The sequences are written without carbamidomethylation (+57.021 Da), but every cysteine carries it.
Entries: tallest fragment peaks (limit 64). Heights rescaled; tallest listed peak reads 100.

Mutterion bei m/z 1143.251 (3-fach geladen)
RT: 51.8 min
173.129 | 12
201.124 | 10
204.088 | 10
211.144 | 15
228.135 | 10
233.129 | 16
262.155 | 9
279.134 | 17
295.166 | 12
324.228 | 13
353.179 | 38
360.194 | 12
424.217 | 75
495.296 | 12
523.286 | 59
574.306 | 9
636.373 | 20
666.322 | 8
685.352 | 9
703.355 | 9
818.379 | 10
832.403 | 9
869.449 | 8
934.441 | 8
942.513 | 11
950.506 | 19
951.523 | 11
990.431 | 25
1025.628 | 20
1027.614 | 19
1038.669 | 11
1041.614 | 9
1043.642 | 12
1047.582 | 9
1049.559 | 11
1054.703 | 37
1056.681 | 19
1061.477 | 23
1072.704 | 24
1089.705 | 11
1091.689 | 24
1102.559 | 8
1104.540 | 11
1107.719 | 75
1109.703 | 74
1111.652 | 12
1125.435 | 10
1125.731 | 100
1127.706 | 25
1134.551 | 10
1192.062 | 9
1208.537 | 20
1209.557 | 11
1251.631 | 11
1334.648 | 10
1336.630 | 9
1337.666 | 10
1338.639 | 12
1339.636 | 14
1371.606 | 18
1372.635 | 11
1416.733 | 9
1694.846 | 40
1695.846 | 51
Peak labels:
| m/z | ion |
|---|---|
| 324.228 | int. PIL |
| 353.179 | b3 |
| 424.217 | b4 |
| 523.286 | b5 |
| 636.373 | b6 |
| 685.352 | y6-H2O |
| 703.355 | y6 |
| 818.379 | y7 |
| 950.506 | b8 |
| 990.431 | y9 |
| 1049.559 | b9 |
| 1061.477 | y10 |
| 1208.537 | y11 |
| 1371.606 | y12 |
| 1694.846 | y15 |
| 1695.846 | y15 iso1 |
Putative peptide: (pyro)-QLQAVLQWVAASELNVPILYFAGDDEGIQEK
Match confidence: probable
Chemical formula: C157H239N37O49
Calculated monoisotopic mass: 3426.7347 Da
Bond coverage: 13 of 30
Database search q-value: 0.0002

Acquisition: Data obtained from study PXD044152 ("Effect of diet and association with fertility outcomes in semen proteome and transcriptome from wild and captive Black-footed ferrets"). The sample was obtained from Mustela nigripes. Experimental condition: material: semen (pooled by diet group); method: C18 nanoLC 60 min, Orbitrap Exploris 480, data-dependent acquisition. Proteolysis was carried out with trypsin.